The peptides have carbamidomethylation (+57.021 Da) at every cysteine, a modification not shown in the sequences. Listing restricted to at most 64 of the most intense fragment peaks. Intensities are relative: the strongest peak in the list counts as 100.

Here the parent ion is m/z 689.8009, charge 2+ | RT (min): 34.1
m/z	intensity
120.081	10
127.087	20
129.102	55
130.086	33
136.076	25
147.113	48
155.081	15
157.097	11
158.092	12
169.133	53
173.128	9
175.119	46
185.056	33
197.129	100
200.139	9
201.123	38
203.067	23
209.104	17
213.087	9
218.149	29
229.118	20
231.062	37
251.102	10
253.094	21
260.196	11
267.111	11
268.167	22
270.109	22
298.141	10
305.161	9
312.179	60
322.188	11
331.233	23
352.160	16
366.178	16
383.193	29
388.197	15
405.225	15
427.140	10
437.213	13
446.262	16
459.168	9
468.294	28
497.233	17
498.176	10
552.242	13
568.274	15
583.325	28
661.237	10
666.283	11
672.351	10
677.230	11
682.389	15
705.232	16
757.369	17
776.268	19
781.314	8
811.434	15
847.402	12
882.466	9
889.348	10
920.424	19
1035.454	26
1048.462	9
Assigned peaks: 147.113 [y1], 260.196 [y2], 331.233 [y3], 468.294 [y4], 757.369 [y6], 920.424 [y7], 1035.454 [y8], 231.062 [b2], 459.168 [b4], 129.102 [y1-18], 130.086 [y1-17], 203.067 [a2], 322.188 [internal-HAL], 427.140 [internal-CEH], 498.176 [internal-CEHA], 136.076 [immonium Y]
Call: DDIDYCEHALK - almost certain
Mods: only the fixed ones; Theoretical neutral mass: 1377.5871 Da; Error: +0.1 ppm; Matched intensity: 29%; Bonds covered: 8 of 10; From protein: Plasmid ATP-dependent helicase (PMI2480, B4EWU7); Position in protein: 693-703; Protein's organism: Proteus mirabilis; Order taken from the database: C6-E7
Looks chimeric with: NNELPEVHDAIK [z=2] - 446.262 [y4], 568.274 [b5], 682.389 [y6], 811.434 [y7], 1048.462 [b9]

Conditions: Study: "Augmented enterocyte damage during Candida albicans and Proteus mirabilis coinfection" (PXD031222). The study covers Candida albicans and Proteus mirabilis HI4320. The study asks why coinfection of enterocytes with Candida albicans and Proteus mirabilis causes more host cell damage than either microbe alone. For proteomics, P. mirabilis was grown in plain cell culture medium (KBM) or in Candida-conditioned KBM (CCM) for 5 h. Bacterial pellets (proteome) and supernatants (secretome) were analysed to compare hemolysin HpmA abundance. Sample conditions: strain: HI4320; medium: KBM cell culture medium; treatment: none (unconditioned medium); time: 5 h. Digestion enzyme: trypsin. Note that the instrument was Q Exactive HF.